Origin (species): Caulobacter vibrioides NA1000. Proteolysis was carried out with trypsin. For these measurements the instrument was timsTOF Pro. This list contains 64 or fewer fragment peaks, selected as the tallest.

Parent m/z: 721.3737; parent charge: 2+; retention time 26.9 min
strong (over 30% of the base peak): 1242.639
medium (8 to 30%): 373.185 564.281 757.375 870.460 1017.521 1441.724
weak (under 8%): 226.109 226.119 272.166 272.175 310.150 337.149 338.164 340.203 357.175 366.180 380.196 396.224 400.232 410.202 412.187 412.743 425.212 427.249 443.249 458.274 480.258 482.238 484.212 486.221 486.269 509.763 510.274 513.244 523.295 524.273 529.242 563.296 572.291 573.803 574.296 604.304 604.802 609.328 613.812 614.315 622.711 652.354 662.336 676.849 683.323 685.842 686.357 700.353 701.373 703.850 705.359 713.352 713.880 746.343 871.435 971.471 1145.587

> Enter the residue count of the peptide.
The peptide is 12 residues long.

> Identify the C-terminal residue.
R, arginine.

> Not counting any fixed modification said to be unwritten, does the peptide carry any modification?
The answer is no.

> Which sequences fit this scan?
1) AQPQFLGHYQPR - 99%

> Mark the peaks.
m/z 272.18: y2
m/z 400.23: y3
m/z 563.30: y4
m/z 700.35: y5
m/z 757.38: y6
m/z 870.46: y7
m/z 1017.52: y8
m/z 1145.59: y9
m/z 1242.64: y10
m/z 685.84: y11++
m/z 425.21: b4
m/z 572.29: b5
m/z 683.32: y5-NH3
m/z 513.24: b9-NH3++
m/z 226.12: internal QP
m/z 373.19: internal PQF
m/z 486.27: internal PQFL

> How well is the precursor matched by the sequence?
The calculated m/z comes out at 721.3704, for an error of +4.6 ppm.

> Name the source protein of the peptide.
Glycosyltransferase family 99 protein WbsX (CCNA_00669, A0A0H3C4C1), residues 253 to 264.